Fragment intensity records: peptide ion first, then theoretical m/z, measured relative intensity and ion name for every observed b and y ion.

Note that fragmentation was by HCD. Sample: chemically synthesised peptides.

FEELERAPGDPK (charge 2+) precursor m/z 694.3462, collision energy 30
147.113	8	y1
244.166	90	y2
277.118	4	b2
406.161	1	b3
513.267	3	y5
556.291	1	y10 2+
620.812	1	y11 2+
804.389	2	b6
869.448	1	y8
875.426	3	b7
1111.574	1	y10
1144.527	100	b10

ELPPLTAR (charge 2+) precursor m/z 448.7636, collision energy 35
175.119	10	y1
243.134	6	b2
246.156	2	y2
279.174	40	y5 2+
327.700	100	y6 2+
347.204	8	y3
460.288	10	y4
557.341	69	y5
654.393	38	y6

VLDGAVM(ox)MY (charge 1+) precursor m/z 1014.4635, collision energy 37
182.081	23	y1
213.160	56	b2
313.122	45	y2
328.187	50	b3
385.208	34	b4
456.245	100	b5
460.157	38	y3
555.314	16	b6

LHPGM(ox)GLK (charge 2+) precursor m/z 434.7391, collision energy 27
147.113	5	y1
251.150	81	b2
309.668	1	y6 2+
317.218	1	y3
378.197	13	y7 2+
464.254	1	y4
521.275	2	y5
609.281	1	b6
618.328	100	y6
722.365	2	b7

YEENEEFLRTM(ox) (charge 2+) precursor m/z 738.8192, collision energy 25
166.053	13	y1
267.101	43	y2
293.113	100	b2
342.181	1	y5 2+
422.156	32	b3
423.202	91	y3
471.223	1	y7 2+
528.245	2	y8 2+
536.199	13	b4
536.286	58	y4
592.766	11	y9 2+
605.772	3	b9 2+
656.296	3	b10 2+
657.288	7	y10 2+
665.241	20	b5
683.354	72	y5
812.397	68	y6
941.440	30	y7
1054.436	5	b8
1055.483	43	y8
1184.525	57	y9
1210.537	18	b9
1311.585	5	b10
1313.568	7	y10

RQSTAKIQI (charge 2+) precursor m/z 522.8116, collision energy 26
132.102	5	y1
260.160	46	y2
373.245	11	y3
393.235	20	b7 2+
457.264	69	b8 2+
544.284	36	b5
672.379	53	b6
785.463	100	b7

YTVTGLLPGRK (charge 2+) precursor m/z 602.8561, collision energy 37
147.113	1	y1
265.118	40	b2
285.690	1	y5 2+
303.214	1	y2
342.232	1	y6 2+
360.235	4	y3
364.187	1	b3
370.742	3	y7 2+
421.266	8	y8 2+
457.288	87	y4
465.234	2	b4
470.801	3	y9 2+
521.324	1	y10 2+
522.256	2	b5
570.372	40	y5
635.340	1	b6
683.456	17	y6
740.478	72	y7
841.525	100	y8
940.594	39	y9
1041.641	9	y10

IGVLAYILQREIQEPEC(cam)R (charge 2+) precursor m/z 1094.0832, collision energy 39
171.113	17	b2
175.119	39	y1
270.181	63	b3
335.150	77	y2
383.265	9	b4
454.302	12	b5
464.192	3	y3
561.245	100	y4
608.791	3	y9 2+
617.366	22	b6
685.414	2	b12 2+
690.288	8	y5
729.362	3	y11 2+
730.450	8	b7
785.904	2	y12 2+
818.346	9	y6
843.534	2	b8
867.436	2	y13 2+
902.954	3	y14 2+
931.430	15	y7
959.496	2	y15 2+
1009.030	2	y16 2+
1037.541	2	y17 2+
1060.473	16	y8
1127.693	4	b10
1256.736	6	b11
1369.820	3	b12
1497.879	6	b13
1626.921	20	b14
1853.017	7	b16

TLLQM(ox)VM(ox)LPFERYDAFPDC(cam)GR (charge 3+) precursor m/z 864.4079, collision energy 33
175.119	14	y1
215.139	91	b2
328.223	14	b3
392.171	94	y3
603.317	6	b5
604.251	29	y5
628.777	15	y10 2+
751.319	7	y6
815.359	100	y13 2+
822.356	44	y7
871.901	29	y14 2+
945.419	35	y15 2+
994.953	27	y16 2+

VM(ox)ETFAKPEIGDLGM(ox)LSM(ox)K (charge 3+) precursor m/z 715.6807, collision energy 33
147.113	20	y1
247.111	100	b2
294.148	25	y2
376.154	31	b3
381.180	32	y3
406.206	5	y7 2+
477.201	14	b4
494.264	17	y4
548.772	3	y10 2+
581.794	2	b10 2+
613.294	2	y11 2+
624.270	5	b5
641.300	8	y5
661.820	25	y12 2+
667.818	5	b12 2+
695.307	8	b6
698.321	39	y6
725.868	13	y13 2+
761.386	8	y14 2+
811.405	22	y7
834.920	10	y15 2+
885.444	16	y16 2+
920.455	15	b8
926.432	9	y8
949.966	15	y17 2+
983.454	32	y9
1023.483	4	y18 2+
1049.497	6	b9
1096.538	10	y10
1162.581	4	b10
1225.580	4	y11
1322.633	49	y12
1334.630	4	b12
1450.728	4	y13